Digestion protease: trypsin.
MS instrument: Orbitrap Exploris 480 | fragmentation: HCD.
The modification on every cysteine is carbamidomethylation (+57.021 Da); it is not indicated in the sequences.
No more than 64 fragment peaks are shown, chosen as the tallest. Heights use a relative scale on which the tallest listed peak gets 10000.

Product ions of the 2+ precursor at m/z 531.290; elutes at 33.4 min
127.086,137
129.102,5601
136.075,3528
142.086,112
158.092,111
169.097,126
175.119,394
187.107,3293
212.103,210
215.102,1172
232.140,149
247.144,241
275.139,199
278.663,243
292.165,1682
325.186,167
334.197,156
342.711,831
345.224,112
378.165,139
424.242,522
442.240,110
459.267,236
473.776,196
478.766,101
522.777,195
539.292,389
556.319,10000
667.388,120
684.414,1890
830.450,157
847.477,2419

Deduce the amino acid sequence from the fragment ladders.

From precursor m/z 531.290 and charge 2+, the neutral mass comes to 1060.565 Da.

In the y series, reading runs from the C-terminus and begins at water plus a proton (19.018):
y1 175.119: +156.101 = R
y2 232.140: +57.021 = G
y3 345.224: +113.084 = L/I
y4 459.267: +114.043 = N
y5 556.319: +97.052 = P
y6 684.414: +128.095 = K
y7 847.477: +163.063 = Y
The whole peptide (MH+) lies 214.10 above the last y ion, matching perhaps D + V (order unknown)

Here is the b series, read from the N-terminus and starting from a proton (1.007):
b2 215.102: +214.095 = perhaps D + V (order unknown)
b3 378.165: +163.063 = Y

These steps get as far as {214.095}YKPNLGR, leaving the gaps open. L is written for L/I.

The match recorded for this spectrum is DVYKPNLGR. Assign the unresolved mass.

214.095 Da is DV, whose residues add up to 214.095.
The peptide's calculated mass is 1060.567 Da.

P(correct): 0.99
Annotation: 136.08 = immonium Y, 158.09 = y1-17, 175.12 = y1, 187.11 = a2, 212.10 = internal PN, 215.10 = b2, 232.14 = y2, 278.66 = y5(2+), 292.17 = internal YK, 325.19 = internal PNL, 334.20 = y6-17(2+), 342.71 = y6(2+), 345.22 = y3, 378.17 = b3, 424.24 = y7(2+), 442.24 = y4-17, 459.27 = y4, 473.78 = y8(2+), 522.78 = parent-17(2+), 539.29 = y5-17, 556.32 = y5, 667.39 = y6-17, 684.41 = y6, 847.48 = y7